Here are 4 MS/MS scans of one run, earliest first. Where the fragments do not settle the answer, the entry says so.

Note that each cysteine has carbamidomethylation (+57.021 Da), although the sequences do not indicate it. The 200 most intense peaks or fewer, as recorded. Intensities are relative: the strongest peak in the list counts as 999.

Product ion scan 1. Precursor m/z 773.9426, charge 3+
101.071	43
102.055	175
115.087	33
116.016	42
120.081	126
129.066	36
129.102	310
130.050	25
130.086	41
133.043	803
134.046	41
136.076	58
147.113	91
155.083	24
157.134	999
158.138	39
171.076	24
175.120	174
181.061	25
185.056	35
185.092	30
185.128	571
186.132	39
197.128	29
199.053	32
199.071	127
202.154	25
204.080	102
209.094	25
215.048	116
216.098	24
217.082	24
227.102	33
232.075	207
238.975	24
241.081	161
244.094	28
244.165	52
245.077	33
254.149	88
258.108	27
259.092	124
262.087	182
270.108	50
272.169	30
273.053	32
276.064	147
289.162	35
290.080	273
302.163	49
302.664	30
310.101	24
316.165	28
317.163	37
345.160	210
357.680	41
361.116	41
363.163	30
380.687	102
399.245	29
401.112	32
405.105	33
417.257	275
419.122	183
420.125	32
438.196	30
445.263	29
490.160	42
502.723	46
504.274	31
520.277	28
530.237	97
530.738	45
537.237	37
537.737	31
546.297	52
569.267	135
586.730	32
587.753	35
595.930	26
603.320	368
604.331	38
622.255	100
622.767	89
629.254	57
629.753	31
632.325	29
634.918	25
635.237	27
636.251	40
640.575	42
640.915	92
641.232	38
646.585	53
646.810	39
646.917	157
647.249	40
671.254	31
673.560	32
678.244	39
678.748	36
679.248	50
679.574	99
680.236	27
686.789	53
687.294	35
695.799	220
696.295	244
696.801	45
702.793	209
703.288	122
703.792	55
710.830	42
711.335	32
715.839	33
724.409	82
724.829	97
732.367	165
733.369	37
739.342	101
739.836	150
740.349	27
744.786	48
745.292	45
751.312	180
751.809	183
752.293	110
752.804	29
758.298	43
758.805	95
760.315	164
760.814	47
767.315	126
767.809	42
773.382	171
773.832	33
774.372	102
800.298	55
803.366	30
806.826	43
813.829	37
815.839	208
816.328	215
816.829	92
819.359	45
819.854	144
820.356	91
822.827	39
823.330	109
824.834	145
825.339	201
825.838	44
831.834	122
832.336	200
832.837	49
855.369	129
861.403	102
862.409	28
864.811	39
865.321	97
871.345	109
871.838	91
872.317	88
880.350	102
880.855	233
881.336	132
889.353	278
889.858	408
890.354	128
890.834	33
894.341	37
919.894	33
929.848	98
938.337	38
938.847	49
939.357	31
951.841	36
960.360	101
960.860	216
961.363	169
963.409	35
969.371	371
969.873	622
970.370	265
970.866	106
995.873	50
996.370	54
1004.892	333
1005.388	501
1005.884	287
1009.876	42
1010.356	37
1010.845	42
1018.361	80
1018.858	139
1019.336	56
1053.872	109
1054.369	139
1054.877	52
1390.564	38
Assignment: GMGDTYSEVSENS[Phospho]ES[Phospho]WEPR
Probability: 0.25
Not ruled out: GMGDTYSEVS[Phospho]ENSES[Phospho]WEPR (prob. 0.15); something unlisted (prob. 0.60)
The peaks do not settle the modification site.
Fragment annotation (first sequence):
102.055,immonium E
136.076,immonium Y
175.120,y1
272.169,y2
361.116,b4
865.321,y6-H2O
880.855,y14-H3PO4++
929.848,y14++

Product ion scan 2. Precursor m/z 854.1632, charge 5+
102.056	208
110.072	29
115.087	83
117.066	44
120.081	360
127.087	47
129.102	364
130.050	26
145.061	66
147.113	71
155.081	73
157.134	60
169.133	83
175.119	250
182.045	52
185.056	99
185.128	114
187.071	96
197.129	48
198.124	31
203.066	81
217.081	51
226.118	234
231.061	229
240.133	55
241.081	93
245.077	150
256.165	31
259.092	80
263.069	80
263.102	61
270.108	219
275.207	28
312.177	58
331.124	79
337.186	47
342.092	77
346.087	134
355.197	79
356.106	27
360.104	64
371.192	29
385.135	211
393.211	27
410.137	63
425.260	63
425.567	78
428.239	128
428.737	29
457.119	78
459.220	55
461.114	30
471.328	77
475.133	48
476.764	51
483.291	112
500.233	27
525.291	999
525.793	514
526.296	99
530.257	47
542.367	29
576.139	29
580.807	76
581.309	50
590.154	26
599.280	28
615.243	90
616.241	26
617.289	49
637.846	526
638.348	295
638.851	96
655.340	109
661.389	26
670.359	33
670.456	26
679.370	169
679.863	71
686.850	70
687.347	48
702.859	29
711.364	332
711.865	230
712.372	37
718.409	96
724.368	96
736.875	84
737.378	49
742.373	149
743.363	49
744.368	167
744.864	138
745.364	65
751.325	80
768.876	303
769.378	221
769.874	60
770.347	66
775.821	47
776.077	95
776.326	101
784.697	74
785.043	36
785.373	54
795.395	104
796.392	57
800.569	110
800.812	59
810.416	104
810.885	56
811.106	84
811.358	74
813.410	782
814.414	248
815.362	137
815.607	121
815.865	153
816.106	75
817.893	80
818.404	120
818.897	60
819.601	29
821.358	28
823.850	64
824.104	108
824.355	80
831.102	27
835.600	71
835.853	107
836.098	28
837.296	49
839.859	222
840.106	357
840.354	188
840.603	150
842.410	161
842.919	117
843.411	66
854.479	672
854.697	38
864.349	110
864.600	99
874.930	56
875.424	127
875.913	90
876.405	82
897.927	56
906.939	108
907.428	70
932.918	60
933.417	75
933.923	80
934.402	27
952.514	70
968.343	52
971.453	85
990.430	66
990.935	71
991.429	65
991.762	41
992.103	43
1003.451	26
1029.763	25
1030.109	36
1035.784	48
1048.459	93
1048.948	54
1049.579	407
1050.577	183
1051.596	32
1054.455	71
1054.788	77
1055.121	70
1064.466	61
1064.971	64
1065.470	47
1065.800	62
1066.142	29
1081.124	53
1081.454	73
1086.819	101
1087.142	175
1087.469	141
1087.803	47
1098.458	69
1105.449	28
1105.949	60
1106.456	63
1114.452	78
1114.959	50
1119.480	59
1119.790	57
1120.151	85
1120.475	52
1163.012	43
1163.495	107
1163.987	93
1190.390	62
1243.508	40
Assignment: GSGEKPVSAPGDDTES[Phospho]LHS[Phospho]QGEEEFDM[Oxidation]PQPPHGHVLHR
Probability: 0.40
Not ruled out: GSGEKPVSAPGDDT[Phospho]ESLHS[Phospho]QGEEEFDM[Oxidation]PQPPHGHVLHR (prob. 0.30); GSGEKPVSAPGDDT[Phospho]ES[Phospho]LHSQGEEEFDM[Oxidation]PQPPHGHVLHR (prob. 0.25)
The peaks do not settle the modification site.
Fragment annotation (first sequence):
102.056,immonium E
110.072,immonium H
117.066,a2
120.081,immonium F
127.087,internal PG-CO
145.061,b2
155.081,internal PG
169.133,internal PV-CO
175.119,y1
187.071,internal GE
197.129,internal PV
198.124,internal PQ-CO
203.066,internal DD-CO
217.081,internal DT
226.118,internal PQ
231.061,internal DD
241.081,internal EE-H2O
259.092,internal EE
263.069,internal DM[Oxidation]
263.102,internal FD
270.108,internal PGD
312.177,y2
331.124,b4
337.186,internal EKP-H2O
355.197,internal EKP
385.135,internal PGDD
410.137,internal FDM[Oxidation]
425.260,y3
425.567,y11+++
428.239,y7++
428.737,y7++ isotope
459.220,b5
476.764,y8++
525.291,y9++
525.793,y9++ isotope
526.296,y9++ 2nd isotope
580.807,y10-NH3++
581.309,y10-NH3++ isotope
637.846,y11++
638.348,y11++ isotope
638.851,y11++ 2nd isotope
655.340,b7
661.389,y5
711.364,y12++
711.865,y12++ isotope
712.372,y12++ 2nd isotope
718.409,y6
724.368,b8-H2O
736.875,y13-CH4SO++
737.378,y13-CH4SO++ isotope
742.373,b8
768.876,y13++
769.378,y13++ isotope
769.874,y13++ 2nd isotope
795.395,b9-H2O
796.392,b9-H2O isotope
810.416,y14-CH4SO++
813.410,b9
814.414,b9 isotope
842.410,y14++
874.930,y15-CH4SO++
897.927,y15-H2O++
906.939,y15++
952.514,y8
971.453,y16++
1049.579,y9
1050.577,y9 isotope
1114.452,b22-H3PO4++
1114.959,b22-H3PO4++ isotope
1119.790,y28+++
1243.508,b24-H3PO4++

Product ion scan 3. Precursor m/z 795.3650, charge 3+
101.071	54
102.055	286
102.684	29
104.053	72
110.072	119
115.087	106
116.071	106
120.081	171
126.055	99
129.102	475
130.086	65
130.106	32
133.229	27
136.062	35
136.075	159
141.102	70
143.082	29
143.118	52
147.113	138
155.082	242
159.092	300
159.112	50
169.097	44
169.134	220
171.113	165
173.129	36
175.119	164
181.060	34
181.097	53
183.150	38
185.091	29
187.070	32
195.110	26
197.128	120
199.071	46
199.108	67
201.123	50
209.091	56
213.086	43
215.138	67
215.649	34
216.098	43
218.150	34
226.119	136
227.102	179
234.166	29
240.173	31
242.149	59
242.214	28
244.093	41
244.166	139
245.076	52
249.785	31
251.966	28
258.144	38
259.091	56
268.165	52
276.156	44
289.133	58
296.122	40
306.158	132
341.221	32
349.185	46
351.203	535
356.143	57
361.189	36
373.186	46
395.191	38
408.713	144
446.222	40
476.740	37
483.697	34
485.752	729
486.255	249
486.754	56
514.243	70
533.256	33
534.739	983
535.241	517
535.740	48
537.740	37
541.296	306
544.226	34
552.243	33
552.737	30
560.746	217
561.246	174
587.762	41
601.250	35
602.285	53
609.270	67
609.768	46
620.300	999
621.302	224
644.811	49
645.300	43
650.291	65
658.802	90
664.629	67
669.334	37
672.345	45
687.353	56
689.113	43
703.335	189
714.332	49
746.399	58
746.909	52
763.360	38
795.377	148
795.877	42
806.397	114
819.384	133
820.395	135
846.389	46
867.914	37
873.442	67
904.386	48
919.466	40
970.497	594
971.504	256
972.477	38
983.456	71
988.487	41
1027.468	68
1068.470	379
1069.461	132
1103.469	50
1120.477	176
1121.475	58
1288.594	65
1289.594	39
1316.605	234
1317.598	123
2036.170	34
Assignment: WFKDHYQDPVPGIT[Phospho]PSSSSR
Probability: 0.99
Not ruled out: none
PTMs: phosphorylation on T14 | Error: +4.1 ppm | Matched intensity: 62% | Backbone bonds with an ion: 7 of 19 | Order taken from the database: W1-H5, Y6-D8, P11-T14, P15-S17
Fragment annotation:
101.071,immonium Q
110.072,immonium H
120.081,immonium F
136.075,immonium Y
143.118,internal GI-CO
155.082,internal PG
159.092,immonium W
169.134,internal PV-CO
171.113,internal GI
175.119,y1
185.091,internal PS
197.128,internal PV
213.086,internal DP
216.098,internal QD-CO
244.093,internal QD
268.165,internal PGI
306.158,a2
349.185,y3
351.203,internal PVPG
408.713,y8-H3PO4++
485.752,y10-H3PO4++
486.255,y10-H3PO4++ isotope
486.754,y10-H3PO4++ 2nd isotope
534.739,y10++
535.241,y10++ isotope
535.740,y10++ 2nd isotope
560.746,b8++
561.246,b8++ isotope
602.285,y6-H2O
609.270,b9++
609.768,b9++ isotope
620.300,y6
621.302,y6 isotope
645.300,internal PVPGIT[Phospho]
650.291,b10-NH3++
658.802,b10++
703.335,y7-H3PO4
714.332,b5
873.442,y9-H3PO4
970.497,y10-H3PO4
971.504,y10-H3PO4 isotope
1068.470,y10
1103.469,b8-NH3
1120.477,b8
1121.475,b8 isotope
1316.605,b10
1317.598,b10 isotope

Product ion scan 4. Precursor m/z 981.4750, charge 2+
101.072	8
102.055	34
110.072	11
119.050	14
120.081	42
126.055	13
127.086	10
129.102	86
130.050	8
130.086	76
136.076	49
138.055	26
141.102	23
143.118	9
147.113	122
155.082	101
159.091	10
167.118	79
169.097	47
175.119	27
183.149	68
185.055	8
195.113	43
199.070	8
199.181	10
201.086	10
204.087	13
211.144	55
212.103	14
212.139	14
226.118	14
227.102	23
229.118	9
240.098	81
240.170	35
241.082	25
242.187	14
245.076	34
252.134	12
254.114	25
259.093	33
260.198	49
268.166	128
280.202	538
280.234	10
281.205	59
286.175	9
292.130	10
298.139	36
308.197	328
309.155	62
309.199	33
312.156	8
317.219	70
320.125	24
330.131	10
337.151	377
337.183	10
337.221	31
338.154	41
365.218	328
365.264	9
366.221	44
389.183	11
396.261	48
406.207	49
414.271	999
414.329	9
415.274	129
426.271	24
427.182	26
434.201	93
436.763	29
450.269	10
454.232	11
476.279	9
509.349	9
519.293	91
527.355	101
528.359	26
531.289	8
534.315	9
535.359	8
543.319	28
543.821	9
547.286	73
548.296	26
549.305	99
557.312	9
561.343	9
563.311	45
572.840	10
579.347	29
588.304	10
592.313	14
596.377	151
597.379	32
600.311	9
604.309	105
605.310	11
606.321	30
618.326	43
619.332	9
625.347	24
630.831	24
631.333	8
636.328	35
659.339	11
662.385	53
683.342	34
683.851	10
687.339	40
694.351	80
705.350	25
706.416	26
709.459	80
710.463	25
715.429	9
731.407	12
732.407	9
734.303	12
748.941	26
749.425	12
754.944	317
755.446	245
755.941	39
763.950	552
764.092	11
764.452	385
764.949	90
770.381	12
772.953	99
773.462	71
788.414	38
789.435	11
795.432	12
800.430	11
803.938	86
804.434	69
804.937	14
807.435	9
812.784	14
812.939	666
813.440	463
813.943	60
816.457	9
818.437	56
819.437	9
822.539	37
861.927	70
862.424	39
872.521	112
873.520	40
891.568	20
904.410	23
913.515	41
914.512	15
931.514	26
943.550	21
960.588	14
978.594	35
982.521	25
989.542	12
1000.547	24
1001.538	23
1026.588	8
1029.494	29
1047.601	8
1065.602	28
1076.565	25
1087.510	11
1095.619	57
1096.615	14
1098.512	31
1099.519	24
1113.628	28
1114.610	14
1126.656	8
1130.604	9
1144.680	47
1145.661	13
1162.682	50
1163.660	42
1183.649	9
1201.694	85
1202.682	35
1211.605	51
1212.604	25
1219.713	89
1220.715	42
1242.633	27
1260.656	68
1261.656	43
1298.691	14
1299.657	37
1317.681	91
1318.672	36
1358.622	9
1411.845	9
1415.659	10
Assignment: [Gln->pyro-Glu]-QQPPLGPSS[Phospho]SLLS[Phospho]LPGLK
Probability: 0.45
Not ruled out: [Gln->pyro-Glu]-QQPPLGPSSS[Phospho]LLS[Phospho]LPGLK (prob. 0.35); [Gln->pyro-Glu]-QQPPLGPS[Phospho]SSLLS[Phospho]LPGLK (prob. 0.20)
The peaks do not settle the modification site.
Fragment annotation (first sequence):
101.072,immonium Q
127.086,internal GP-CO
129.102,y1-H2O
130.086,y1-NH3
147.113,y1
155.082,internal GP
167.118,internal PP-CO
183.149,internal PL-CO
195.113,internal PP
211.144,internal PL
212.103,a2
226.118,internal QP
240.098,b2
242.187,y2-H2O
260.198,y2
268.166,internal PLG
308.197,internal PPL
309.155,a3
309.199,internal PPL isotope
317.219,y3
320.125,b3-NH3
337.151,b3
338.154,b3 isotope
365.218,internal PPLG
366.221,internal PPLG isotope
396.261,y4-H2O
406.207,a4
414.271,y4
415.274,y4 isotope
434.201,b4
519.293,a5
527.355,y5
528.359,y5 isotope
547.286,b5
549.305,internal PPLGPS
596.377,y6-H3PO4
597.379,y6-H3PO4 isotope
604.309,b6
605.310,b6 isotope
630.831,y12-H3PO4++
631.333,y12-H3PO4++ isotope
659.339,y13-H3PO4++
694.351,y6
709.459,y7-H3PO4
710.463,y7-H3PO4 isotope
770.381,b8-H2O
789.435,y7-H2O
807.435,y7
812.939,y16-H3PO4++
813.440,y16-H3PO4++ isotope
813.943,y16-H3PO4++ 2nd isotope
822.539,y8-H3PO4
861.927,y16++
862.424,y16++ isotope
989.542,y9-H2O
1076.565,y10-H3PO4
1260.656,y12-H3PO4
1261.656,y12-H3PO4 isotope
1317.681,y13-H3PO4
1415.659,y13

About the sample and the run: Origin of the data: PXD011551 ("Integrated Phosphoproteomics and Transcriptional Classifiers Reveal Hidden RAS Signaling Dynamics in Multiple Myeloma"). The sample comes from Homo sapiens. Digestion: trypsin. Spectra from Q Exactive Plus, fragmentation method HCD.